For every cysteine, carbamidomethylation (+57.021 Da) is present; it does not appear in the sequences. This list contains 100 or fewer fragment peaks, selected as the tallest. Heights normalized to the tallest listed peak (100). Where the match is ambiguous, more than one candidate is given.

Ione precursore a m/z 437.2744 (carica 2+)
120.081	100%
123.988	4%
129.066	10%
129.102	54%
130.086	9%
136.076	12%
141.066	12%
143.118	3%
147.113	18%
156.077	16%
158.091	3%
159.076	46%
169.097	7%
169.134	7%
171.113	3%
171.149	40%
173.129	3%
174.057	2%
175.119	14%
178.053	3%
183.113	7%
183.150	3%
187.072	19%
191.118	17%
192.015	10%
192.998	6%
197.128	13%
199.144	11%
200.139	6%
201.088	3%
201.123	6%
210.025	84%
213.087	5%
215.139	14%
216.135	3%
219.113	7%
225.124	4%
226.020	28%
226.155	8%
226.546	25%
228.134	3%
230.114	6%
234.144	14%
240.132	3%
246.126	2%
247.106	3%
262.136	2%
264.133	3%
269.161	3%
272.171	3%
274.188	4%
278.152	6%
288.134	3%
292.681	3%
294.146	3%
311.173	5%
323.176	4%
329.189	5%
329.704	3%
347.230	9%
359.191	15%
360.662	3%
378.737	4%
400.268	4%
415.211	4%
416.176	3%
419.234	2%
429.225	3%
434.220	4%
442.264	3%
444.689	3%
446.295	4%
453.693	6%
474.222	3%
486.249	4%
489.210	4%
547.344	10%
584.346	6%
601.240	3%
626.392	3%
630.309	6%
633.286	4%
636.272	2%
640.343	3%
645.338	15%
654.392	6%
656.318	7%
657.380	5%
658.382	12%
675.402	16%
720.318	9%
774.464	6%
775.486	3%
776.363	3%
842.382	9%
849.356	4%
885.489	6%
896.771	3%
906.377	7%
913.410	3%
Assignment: VVQTVISK
Est. probability: 99%
Runners-up: n/a
Modifications: none; Chemical formula: C39H72N10O12; Backbone bonds with an ion: 7 of 7; From protein: Chromate transporter (CBS1_00615, A0ABX5QPK3); Location: 106-113; Species: Fervidobacterium changbaicum; Precursor neutral mass: 872.534 Da; Order not fixed by the main ion series: none
Labelled peaks:
ion	m/z
y1-H2O	129.102
y1-NH3	130.086
y1	147.113
a2	171.149
b2	199.144
y4-NH3^2+	215.139
y2-H2O	216.135
y2	234.144
y3	347.230
y7-H2O^2+	378.737
y4	446.295
y5	547.344
y6-NH3	658.382
y6	675.402
y7	774.464

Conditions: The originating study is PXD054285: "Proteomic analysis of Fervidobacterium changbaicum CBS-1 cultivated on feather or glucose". Sample from Fervidobacterium changbaicum. Sample conditions: strain: CBS-1; genome: CP026721. Protease: trypsin. Acquisition was done on Orbitrap Exploris 480.